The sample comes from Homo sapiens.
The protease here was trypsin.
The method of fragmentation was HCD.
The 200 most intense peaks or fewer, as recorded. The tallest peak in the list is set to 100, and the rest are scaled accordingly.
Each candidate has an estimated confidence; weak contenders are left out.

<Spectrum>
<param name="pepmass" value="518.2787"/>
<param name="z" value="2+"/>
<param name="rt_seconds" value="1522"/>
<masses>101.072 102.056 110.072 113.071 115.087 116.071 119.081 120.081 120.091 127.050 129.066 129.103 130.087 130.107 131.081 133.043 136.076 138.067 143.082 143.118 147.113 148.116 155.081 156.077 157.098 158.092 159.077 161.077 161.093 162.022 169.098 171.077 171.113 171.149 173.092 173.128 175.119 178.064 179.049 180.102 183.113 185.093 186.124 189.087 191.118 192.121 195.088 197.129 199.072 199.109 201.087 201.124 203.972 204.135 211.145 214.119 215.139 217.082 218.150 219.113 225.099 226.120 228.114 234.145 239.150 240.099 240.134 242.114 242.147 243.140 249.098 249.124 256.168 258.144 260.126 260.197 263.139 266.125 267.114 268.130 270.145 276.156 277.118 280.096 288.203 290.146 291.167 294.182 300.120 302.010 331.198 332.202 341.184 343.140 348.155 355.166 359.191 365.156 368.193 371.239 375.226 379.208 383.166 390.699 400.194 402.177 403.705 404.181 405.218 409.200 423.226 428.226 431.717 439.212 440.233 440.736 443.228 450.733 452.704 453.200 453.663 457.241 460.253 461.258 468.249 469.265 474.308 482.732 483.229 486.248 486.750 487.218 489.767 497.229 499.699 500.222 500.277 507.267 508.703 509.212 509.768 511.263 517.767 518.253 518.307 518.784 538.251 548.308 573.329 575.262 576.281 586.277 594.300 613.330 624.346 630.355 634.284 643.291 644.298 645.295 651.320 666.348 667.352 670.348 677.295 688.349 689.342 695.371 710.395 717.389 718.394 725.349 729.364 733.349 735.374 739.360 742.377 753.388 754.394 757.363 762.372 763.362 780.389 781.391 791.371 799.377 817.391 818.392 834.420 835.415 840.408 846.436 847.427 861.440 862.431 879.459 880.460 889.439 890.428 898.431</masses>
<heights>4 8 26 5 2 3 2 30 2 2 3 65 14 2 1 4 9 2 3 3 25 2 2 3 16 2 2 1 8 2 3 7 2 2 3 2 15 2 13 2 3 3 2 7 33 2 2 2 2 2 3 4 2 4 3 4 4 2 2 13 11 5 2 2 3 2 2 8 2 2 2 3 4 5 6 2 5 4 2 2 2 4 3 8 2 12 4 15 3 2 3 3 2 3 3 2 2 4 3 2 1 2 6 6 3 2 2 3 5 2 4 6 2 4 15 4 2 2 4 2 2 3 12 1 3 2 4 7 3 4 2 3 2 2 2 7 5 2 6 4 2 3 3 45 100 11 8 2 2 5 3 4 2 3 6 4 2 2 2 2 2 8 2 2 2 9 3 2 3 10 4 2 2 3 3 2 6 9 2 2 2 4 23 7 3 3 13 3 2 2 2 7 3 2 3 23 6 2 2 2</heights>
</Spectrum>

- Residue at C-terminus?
  Lysine, written K.

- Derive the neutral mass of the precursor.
  From (m/z − 1.00728) × 2 we get 1034.543 Da.

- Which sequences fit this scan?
  - GVVNKDEFK	99%

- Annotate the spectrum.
  immonium E 102.056, immonium F 120.081, a2+ 129.103, y1-NH3+ 130.087, a2+ isotope 130.107, y1+ 147.113, y1+ isotope 148.116, b2+ 157.098, b3+ 256.168, y2+ 294.182, y6++ 390.699, y3-H2O+ 405.218, y3+ 423.226, y7-NH3++ 431.717, y7++ 440.233, y7++ isotope 440.736, internal-VNKD 457.241, internal-NKDE 487.218, y8++ 489.767, precursor-NH3++ 509.768, y4+ 538.251, b6+ 613.330, y5+ 666.348, y5+ isotope 667.352, b7-NH3+ 725.349, b7+ 742.377, y6-NH3+ 763.362, y6+ 780.389, y6+ isotope 781.391, y7-H2O+ 861.440, y7-NH3+ 862.431, y7+ 879.459, y7+ isotope 880.460, b8+ 889.439

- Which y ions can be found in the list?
  y1, y2, y3, y4, y5, y6, y7 and y8.